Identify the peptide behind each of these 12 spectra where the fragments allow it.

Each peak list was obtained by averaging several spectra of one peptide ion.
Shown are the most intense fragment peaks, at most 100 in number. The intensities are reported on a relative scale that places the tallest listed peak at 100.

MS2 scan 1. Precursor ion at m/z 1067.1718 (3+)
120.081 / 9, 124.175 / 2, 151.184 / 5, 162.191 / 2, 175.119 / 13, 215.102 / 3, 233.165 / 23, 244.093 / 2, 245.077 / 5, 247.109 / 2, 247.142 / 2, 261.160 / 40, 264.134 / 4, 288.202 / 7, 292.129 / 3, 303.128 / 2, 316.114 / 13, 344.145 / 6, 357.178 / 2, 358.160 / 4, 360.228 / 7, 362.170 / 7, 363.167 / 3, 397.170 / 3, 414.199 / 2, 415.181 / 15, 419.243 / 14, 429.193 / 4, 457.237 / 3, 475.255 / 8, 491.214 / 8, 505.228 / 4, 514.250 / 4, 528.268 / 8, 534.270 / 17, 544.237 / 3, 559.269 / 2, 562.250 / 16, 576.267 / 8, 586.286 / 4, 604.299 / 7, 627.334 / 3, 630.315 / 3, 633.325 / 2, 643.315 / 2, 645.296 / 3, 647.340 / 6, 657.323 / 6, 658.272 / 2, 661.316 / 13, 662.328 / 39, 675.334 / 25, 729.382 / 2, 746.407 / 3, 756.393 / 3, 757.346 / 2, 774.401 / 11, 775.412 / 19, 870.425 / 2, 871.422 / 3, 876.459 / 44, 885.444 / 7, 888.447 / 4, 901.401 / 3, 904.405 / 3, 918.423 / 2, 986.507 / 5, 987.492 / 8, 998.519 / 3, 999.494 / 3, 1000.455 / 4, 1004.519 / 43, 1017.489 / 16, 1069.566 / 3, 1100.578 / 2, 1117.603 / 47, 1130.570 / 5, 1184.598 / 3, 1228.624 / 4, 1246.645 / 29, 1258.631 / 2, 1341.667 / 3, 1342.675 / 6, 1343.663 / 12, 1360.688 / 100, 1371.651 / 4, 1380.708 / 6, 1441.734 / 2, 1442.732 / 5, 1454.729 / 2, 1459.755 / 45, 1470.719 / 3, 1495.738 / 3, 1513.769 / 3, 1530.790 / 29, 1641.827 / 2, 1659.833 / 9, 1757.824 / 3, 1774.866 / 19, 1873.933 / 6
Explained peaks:
mz,ion
120.08,F immonium
264.13,a2
292.13,b2
363.17,b3
457.24,y3
633.33,y12-H2O++
885.44,y8
901.40,b16-H2O++
998.52,y9
1069.57,y10
1184.60,y11
1380.71,y13
1495.74,y14
Likeliest peptide: QYAVDF(+0.98)SGDGHINLWDPVDAIGSVANYFK
Confidence in the match: probable

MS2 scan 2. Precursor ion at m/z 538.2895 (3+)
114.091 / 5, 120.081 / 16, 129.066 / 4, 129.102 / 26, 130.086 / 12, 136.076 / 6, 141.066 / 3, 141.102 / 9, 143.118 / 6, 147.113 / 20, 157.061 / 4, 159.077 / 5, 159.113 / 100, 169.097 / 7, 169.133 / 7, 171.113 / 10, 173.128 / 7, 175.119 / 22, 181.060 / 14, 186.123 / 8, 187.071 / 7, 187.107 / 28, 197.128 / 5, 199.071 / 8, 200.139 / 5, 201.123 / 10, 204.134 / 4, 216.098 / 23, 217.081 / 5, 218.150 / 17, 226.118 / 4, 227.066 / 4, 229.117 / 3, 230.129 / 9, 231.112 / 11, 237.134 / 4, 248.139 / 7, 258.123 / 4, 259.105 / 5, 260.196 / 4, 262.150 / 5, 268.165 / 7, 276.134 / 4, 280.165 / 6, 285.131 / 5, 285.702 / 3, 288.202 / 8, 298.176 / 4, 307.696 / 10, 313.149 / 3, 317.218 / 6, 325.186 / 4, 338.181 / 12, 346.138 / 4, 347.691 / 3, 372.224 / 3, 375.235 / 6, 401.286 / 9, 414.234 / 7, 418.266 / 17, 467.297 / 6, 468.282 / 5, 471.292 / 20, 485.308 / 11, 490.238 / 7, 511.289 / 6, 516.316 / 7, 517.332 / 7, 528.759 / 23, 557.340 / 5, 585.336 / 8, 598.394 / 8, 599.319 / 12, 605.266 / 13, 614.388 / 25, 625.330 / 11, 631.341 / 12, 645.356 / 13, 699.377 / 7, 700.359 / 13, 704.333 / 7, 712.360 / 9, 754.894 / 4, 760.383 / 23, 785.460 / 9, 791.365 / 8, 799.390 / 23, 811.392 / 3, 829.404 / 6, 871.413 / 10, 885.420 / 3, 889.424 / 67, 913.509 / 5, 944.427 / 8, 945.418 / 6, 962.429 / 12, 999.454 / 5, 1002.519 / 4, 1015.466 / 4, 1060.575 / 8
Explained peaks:
mz,ion
129.10,y1-H2O
130.09,y1-NH3
147.11,y1
260.20,y2
372.22,b3
467.30,b4-H2O
468.28,b4-NH3
471.29,y4
485.31,b4
585.34,y5
598.39,b5
700.36,y6
811.39,y7-H2O
829.40,y7
944.43,y8
945.42,y8 iso1
1015.47,y9
Likeliest peptide: VKS(+57.02)LIADEDNPNLK
Confidence in the match: probable

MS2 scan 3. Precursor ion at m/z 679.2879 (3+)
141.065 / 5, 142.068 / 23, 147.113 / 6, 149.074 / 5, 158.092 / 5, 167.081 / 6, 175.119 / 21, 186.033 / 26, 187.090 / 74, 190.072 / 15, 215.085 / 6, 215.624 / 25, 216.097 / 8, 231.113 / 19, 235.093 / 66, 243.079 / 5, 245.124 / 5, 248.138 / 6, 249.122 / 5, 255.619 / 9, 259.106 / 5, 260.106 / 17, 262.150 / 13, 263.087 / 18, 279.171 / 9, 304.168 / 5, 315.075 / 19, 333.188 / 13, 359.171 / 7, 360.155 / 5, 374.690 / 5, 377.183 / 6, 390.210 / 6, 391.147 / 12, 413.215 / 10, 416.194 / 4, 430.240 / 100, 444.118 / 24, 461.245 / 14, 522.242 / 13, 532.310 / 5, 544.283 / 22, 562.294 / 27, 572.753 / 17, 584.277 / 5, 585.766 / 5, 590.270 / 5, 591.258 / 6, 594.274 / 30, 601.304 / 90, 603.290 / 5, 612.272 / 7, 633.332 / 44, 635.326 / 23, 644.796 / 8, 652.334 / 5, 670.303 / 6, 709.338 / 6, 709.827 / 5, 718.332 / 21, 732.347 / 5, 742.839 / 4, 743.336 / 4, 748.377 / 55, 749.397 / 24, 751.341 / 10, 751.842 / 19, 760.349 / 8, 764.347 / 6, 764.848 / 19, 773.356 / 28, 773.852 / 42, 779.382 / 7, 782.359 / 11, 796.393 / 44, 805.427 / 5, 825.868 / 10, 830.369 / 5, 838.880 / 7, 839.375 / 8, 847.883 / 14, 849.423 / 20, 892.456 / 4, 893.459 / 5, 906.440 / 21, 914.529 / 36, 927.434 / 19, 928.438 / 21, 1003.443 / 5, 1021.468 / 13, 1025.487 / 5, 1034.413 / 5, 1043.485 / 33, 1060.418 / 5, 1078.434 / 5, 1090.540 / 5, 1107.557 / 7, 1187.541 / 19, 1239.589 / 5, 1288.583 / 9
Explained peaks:
mz,ion
158.09,y1-NH3
175.12,y1
215.62,y4++
235.09,a2
245.12,y2-NH3
262.15,y2
263.09,b2
333.19,y3
374.69,y7++
391.15,b3
413.22,y4-NH3
416.19,int. FGNP
430.24,y4
544.28,y5
584.28,y6-NH3
601.30,y6
748.38,y7
849.42,y8
906.44,y9
1021.47,y10
Likeliest peptide: MMQFMT(+114.04)MDGTFGNPASR
Confidence in the match: confident

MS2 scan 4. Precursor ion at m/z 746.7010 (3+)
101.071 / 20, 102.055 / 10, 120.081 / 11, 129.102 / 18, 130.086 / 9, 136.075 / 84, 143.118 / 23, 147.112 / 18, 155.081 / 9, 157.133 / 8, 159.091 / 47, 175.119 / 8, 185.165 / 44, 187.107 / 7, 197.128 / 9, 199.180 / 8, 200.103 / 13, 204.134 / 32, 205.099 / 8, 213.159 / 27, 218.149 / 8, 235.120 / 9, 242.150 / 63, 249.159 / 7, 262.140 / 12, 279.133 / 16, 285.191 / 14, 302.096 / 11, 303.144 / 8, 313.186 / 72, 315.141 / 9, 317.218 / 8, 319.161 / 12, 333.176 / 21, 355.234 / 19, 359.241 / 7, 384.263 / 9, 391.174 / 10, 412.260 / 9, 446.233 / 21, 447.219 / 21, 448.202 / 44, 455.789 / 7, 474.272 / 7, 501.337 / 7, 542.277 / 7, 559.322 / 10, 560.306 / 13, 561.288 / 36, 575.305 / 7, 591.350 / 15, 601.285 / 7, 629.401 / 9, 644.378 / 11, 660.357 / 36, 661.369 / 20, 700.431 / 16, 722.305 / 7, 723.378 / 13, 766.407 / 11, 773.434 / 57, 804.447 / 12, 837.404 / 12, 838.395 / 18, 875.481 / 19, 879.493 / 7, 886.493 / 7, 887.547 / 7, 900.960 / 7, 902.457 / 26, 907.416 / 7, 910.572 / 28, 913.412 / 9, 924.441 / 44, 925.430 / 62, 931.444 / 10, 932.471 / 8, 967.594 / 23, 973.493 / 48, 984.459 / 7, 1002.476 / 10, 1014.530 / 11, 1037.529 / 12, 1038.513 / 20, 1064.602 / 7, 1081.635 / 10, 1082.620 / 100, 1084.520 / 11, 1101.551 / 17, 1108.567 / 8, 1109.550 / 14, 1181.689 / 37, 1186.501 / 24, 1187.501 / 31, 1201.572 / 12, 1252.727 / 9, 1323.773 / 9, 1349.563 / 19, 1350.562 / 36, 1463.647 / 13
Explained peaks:
mz,ion
101.07,Q immonium
102.06,E immonium
129.10,y1-H2O
130.09,y1-NH3
136.08,Y immonium
147.11,y1
185.17,a2
187.11,y2-NH3
204.13,y2
213.16,b2
242.15,int. LGA
313.19,int. QAI
319.16,y3
447.22,y5
560.31,y6
723.38,y7
838.40,y8
907.42,y9-H2O
913.41,b10-NH3
925.43,y9
984.46,b11-NH3
1038.51,y10
1109.55,y11
Likeliest peptide: VIGTATSENGAQAISDYLGAN(+0.98)GK
Confidence in the match: confident

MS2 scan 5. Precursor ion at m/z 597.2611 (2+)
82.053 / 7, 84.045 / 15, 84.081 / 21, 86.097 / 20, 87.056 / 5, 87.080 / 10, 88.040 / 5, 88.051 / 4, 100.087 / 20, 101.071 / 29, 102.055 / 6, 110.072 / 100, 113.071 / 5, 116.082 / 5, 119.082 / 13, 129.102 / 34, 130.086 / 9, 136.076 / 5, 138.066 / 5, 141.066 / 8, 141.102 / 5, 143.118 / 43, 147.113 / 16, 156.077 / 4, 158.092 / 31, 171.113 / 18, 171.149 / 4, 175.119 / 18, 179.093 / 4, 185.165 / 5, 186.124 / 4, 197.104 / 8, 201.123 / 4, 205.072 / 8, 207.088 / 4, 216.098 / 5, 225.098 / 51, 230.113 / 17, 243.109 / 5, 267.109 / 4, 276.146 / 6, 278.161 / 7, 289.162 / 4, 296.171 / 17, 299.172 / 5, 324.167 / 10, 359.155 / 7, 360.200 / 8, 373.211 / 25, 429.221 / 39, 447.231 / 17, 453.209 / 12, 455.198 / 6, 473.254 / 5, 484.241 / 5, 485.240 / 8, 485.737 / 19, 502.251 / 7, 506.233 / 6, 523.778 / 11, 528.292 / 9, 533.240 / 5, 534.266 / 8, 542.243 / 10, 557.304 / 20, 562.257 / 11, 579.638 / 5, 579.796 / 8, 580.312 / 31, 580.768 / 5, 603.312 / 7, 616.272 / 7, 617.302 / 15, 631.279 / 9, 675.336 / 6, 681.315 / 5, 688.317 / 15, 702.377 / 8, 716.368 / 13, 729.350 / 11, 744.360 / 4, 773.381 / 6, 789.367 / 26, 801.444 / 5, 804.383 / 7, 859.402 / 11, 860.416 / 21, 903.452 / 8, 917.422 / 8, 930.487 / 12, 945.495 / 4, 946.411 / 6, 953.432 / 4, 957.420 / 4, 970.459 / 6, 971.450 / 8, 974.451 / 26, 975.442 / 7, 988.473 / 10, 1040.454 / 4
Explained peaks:
mz,ion
84.05,Q-NH3 immonium
87.06,a1
101.07,Q immonium
158.09,a2
175.12,y1
225.10,b3-H2O
243.11,b3
289.16,y2
360.20,y3
Likeliest peptide: NAGQTC(+57.02)VCANR
Confidence in the match: probable

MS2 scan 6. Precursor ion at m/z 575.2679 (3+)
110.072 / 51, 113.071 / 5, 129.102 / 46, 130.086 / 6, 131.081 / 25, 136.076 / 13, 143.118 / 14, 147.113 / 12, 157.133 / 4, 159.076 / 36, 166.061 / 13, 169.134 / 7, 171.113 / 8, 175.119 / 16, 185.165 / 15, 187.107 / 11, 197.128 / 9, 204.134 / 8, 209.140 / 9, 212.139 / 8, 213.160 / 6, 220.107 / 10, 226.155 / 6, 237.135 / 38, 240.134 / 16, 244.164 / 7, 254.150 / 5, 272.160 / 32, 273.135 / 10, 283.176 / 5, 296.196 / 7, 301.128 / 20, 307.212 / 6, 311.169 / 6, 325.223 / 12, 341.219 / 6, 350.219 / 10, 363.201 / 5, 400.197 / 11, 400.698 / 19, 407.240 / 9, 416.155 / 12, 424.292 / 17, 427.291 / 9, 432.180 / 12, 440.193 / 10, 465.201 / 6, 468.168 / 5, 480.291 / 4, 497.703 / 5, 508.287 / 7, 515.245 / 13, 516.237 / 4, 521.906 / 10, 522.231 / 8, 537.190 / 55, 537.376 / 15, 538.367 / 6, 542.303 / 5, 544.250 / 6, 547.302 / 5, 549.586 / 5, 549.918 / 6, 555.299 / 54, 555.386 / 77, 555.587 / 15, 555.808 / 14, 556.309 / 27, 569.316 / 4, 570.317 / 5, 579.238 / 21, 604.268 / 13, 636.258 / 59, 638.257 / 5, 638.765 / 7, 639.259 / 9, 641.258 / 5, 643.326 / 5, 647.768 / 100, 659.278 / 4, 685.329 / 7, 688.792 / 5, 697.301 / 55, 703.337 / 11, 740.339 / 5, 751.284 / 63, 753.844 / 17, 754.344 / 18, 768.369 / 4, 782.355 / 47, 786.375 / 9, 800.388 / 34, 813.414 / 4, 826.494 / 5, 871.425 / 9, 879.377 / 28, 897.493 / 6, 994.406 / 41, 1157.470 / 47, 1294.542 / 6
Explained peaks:
mz,ion
110.07,H immonium
131.08,a2
136.08,Y immonium
159.08,b2
175.12,y1
244.16,a3
254.15,b3-H2O
272.16,b3
480.29,a5
508.29,b5
768.37,b7-H2O
786.38,b7
Likeliest peptide: TGIVHYDKDVC(+57.02)TGCR
Confidence in the match: probable

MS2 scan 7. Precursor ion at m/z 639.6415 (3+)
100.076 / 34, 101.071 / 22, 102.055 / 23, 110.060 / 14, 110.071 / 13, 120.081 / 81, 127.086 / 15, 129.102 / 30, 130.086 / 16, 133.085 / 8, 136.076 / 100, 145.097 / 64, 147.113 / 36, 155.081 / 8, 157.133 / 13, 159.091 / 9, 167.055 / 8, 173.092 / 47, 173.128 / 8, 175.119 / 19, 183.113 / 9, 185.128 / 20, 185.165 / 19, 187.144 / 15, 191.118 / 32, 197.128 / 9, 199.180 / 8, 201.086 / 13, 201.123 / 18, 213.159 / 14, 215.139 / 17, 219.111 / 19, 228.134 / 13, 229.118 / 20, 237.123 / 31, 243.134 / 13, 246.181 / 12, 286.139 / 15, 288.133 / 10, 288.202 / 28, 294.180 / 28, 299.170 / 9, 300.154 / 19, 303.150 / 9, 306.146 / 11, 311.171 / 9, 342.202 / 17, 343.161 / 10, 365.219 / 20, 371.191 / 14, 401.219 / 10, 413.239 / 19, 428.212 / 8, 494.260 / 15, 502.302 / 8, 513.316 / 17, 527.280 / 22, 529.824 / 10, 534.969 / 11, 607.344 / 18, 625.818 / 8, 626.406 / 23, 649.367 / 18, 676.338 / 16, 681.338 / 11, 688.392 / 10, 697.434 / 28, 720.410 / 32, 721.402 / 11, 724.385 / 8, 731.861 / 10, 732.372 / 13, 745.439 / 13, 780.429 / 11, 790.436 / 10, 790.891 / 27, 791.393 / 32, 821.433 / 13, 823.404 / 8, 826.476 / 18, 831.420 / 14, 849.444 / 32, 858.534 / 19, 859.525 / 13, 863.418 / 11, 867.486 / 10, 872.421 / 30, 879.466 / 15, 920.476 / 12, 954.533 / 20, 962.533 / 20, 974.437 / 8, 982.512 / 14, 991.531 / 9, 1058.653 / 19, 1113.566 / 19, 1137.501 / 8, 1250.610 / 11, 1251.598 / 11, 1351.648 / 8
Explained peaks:
mz,ion
101.07,Q immonium
102.06,E immonium
110.07,H immonium
120.08,F immonium
129.10,y1-H2O
130.09,y1-NH3
136.08,Y immonium
145.10,a2
147.11,y1
155.08,b2-H2O
173.09,b2
183.11,y3++
294.18,y2
365.22,y3
494.26,y4
607.34,y5
731.86,y12-H2O++
732.37,y12-H2O++ iso1
791.39,y13++
1251.60,y10
Likeliest peptide: ATYTQTHMDF(+0.98)IIEAFK
Confidence in the match: confident

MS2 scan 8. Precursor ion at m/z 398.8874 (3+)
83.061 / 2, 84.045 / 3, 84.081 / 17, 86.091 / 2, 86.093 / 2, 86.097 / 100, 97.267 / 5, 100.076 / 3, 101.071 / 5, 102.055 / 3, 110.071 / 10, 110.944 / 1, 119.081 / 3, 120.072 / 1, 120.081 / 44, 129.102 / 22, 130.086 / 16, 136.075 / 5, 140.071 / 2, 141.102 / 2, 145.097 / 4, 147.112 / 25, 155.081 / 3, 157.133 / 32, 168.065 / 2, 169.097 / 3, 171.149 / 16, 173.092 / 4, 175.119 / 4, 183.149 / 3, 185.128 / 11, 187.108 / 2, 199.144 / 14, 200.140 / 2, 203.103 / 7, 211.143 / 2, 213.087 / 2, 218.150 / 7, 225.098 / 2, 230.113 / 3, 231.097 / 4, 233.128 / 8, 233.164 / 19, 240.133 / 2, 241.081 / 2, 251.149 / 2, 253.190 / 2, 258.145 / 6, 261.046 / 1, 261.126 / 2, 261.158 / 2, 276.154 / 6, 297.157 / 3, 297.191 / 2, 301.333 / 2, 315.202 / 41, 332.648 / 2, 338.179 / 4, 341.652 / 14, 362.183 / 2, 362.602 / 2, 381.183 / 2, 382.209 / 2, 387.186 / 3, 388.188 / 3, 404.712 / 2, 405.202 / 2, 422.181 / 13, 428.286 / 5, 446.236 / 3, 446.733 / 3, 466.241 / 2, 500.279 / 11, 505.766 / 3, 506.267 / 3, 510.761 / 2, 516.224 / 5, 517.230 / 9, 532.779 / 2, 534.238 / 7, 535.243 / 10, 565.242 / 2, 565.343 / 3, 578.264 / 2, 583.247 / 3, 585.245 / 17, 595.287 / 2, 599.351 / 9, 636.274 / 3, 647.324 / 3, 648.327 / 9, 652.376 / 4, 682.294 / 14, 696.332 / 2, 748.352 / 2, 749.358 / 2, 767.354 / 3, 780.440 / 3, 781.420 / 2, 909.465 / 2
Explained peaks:
mz,ion
84.05,Q-NH3 immonium
84.08,K-NH3 immonium
86.10,L/I immonium
101.07,Q immonium
110.07,H immonium
129.10,y1-H2O
130.09,y1-NH3
147.11,y1
157.13,a2
185.13,b2
200.14,y2-H2O
218.15,y2
297.19,y3-H2O
315.20,y3
338.18,int. SHI
382.21,y7-NH3++
428.29,y4
446.24,y8-H2O++
446.73,y8-NH3++
466.24,int. QSHI
505.77,y9++
506.27,y9++ iso1
565.34,y5
652.38,y6
749.36,b7-H2O
780.44,y7
Likeliest peptide: LATQ(+0.98)QSHIPAK
Confidence in the match: possible
Lower-ranked matches: LATQQ(+0.98)SHIPAK (possible)
The site of the modification is ambiguous.

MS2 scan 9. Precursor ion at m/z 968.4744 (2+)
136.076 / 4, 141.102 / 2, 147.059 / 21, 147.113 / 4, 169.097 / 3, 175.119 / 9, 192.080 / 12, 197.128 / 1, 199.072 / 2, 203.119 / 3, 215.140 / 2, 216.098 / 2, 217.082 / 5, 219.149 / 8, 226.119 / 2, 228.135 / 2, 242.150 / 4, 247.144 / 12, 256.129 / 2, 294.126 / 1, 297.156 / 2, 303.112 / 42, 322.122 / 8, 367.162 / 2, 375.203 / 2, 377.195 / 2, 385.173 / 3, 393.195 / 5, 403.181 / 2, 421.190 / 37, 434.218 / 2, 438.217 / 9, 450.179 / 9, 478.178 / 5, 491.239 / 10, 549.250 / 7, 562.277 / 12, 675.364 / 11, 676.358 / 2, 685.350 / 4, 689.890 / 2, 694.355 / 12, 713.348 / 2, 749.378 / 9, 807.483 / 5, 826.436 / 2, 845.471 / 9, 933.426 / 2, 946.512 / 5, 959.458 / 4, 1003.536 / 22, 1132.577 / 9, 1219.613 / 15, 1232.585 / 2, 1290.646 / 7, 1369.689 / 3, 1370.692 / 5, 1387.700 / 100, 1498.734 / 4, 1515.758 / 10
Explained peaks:
mz,ion
141.10,int. PA-CO
169.10,int. PA
175.12,y1
199.07,int. SE-H2O
216.10,int. GTG
217.08,int. SE
219.15,a2
226.12,int. QP
242.15,int. IAG
247.14,b2
256.13,int. PAS
294.13,int. FM(+43.01)-CO
297.16,int. QPA
303.11,int. M(+43.01)Q
322.12,int. FM(+43.01)
377.20,y3
385.17,int. PASE
393.20,a3
403.18,b3-H2O
421.19,b3
434.22,y4
450.18,int. FM(+43.01)Q
491.24,y5
549.25,b4
562.28,y6
675.36,y7
676.36,y7 iso1
685.35,y15-H2O++
694.36,y15++
749.38,y16-H2O++
845.47,y9
946.51,y10
1003.54,y11
1132.58,y12
1219.61,y13
1290.65,y14
1369.69,y15-H2O
1370.69,y15-H2O iso1
1387.70,y15
1498.73,y16-NH3
1515.76,y16
Likeliest peptide: VFM(+43.01)QPASEGTGIIAGGAMR
Confidence in the match: confident

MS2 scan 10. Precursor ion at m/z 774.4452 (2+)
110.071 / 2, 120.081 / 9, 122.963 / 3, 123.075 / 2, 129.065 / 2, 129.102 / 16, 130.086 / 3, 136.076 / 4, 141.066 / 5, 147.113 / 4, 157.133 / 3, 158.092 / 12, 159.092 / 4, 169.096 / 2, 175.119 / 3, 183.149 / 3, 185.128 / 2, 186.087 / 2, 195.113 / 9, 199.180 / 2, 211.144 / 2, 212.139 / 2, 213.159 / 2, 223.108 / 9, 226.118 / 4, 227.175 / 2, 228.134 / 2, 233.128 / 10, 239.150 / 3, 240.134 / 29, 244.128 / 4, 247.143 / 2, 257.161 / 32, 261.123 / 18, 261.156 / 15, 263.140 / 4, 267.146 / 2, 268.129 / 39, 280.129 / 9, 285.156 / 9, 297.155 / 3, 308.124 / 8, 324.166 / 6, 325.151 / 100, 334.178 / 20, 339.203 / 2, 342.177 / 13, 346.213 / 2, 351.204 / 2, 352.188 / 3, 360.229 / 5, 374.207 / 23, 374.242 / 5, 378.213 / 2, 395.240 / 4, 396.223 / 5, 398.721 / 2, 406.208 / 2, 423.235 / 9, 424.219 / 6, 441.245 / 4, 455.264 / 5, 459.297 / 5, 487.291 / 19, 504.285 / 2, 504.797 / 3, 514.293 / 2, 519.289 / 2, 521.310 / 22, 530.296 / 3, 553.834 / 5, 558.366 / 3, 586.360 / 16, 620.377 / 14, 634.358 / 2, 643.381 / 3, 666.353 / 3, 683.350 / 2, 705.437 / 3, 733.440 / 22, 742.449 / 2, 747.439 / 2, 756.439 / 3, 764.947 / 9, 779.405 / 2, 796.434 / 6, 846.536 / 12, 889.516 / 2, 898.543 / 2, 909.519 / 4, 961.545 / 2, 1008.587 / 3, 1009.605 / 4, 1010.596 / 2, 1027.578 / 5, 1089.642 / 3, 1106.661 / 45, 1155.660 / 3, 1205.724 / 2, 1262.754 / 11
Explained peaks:
mz,ion
120.08,F immonium
129.10,y1-H2O
130.09,y1-NH3
136.08,Y immonium
147.11,y1
199.18,int. II-CO
213.16,int. IV
227.18,int. II
228.13,int. LN
233.13,int. PY-CO
244.13,y2-NH3
247.14,int. VF
261.12,int. PY
261.16,y2
268.13,b2-H2O
325.15,b3-H2O
360.23,int. IVF
374.21,int. PYI
374.24,y3
424.22,b4-H2O
487.29,int. PYII
504.29,y4-NH3
521.31,y4
553.83,y9++
586.36,int. PYIIV
620.38,y5
846.54,y7
1009.61,y8
1010.60,y8 iso1
1027.58,b9
1089.64,y9-NH3
1106.66,y9
1205.72,y10
1262.75,y11
Likeliest peptide: (+58.01)-QVGVPYIIVFLNK
Confidence in the match: confident

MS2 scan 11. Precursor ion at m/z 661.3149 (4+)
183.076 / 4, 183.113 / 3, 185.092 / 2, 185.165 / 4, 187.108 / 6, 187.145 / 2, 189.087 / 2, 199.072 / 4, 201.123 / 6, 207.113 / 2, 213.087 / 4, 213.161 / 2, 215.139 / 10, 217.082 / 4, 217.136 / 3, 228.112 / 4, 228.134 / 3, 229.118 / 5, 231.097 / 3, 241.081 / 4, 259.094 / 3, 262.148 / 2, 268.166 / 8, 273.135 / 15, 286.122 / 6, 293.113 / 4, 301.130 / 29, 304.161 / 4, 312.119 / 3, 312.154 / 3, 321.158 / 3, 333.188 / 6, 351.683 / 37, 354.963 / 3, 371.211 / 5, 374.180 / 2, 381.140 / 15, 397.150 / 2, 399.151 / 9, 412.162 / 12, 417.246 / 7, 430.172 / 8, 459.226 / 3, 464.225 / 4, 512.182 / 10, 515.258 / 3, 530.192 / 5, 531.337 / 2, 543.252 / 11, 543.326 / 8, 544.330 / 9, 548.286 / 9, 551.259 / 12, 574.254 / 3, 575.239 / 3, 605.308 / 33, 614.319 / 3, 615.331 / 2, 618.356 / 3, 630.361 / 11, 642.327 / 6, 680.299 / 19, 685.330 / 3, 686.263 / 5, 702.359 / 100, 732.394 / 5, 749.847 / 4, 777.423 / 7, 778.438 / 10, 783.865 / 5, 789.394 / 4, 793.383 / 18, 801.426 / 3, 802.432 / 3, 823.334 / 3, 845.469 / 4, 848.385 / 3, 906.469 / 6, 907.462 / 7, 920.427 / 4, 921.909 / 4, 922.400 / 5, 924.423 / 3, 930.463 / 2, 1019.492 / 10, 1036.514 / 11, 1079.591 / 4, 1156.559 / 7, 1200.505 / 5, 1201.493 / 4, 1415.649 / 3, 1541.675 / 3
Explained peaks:
mz,ion
185.09,int. PD-CO
185.17,int. IV-CO
189.09,int. SE-CO
199.07,int. SE-H2O
213.09,int. PD
213.16,int. IV
217.08,int. SE
228.13,int. QV
273.14,a2
286.12,int. PGM
293.11,int. YE
301.13,b2
304.16,y2
351.68,y6++
374.18,int. MIE
412.16,b3-H2O
417.25,y3
430.17,b3
515.26,a4
543.25,b4
548.29,y4
605.31,y5
642.33,b5
702.36,y6
783.87,b13-H2O++
801.43,y7
802.43,y7 iso1
848.39,b14-H2O++
Likeliest peptide: HYEIVF(+0.98)MVHPDQSEQVPGMIER
Confidence in the match: confident

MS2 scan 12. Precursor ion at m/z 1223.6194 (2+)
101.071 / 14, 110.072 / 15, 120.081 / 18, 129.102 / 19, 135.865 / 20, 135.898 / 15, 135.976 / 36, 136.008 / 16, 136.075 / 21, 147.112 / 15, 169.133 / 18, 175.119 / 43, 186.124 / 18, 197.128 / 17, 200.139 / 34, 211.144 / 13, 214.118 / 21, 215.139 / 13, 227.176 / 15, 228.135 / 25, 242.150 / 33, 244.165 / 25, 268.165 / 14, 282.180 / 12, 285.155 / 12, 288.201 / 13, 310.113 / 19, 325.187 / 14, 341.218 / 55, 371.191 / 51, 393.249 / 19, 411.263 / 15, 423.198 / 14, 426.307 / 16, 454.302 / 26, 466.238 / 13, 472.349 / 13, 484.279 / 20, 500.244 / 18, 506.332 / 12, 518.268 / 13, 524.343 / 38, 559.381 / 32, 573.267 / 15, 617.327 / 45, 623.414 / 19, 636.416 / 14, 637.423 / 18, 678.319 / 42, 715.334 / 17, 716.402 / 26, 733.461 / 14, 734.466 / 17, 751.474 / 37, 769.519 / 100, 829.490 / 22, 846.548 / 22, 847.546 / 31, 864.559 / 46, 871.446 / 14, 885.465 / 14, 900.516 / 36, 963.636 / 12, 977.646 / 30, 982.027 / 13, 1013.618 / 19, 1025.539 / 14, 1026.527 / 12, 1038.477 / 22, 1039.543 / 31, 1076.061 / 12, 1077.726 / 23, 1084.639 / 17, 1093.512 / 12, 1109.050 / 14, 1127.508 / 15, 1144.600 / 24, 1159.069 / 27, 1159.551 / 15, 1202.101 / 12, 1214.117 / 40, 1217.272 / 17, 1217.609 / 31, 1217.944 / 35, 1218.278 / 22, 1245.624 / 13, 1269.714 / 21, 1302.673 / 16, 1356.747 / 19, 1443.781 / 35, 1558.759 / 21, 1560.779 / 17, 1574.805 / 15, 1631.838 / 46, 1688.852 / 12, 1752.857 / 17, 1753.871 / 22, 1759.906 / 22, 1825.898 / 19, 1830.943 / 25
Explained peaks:
mz,ion
101.07,Q immonium
175.12,y1
242.15,b2
288.20,y2
371.19,b3
484.28,b4
617.33,y5
716.40,y6
829.49,y7
900.52,y8
1013.62,y9
1084.64,y10
1269.71,y12
1356.75,y13
1443.78,y14
1574.81,y15
1631.84,y16
Likeliest peptide: IQELMAQ(+0.98)GMSSGQAIALVAEELR
Confidence in the match: confident

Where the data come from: Material from Escherichia coli was analysed. Fragmentation mode: HCD.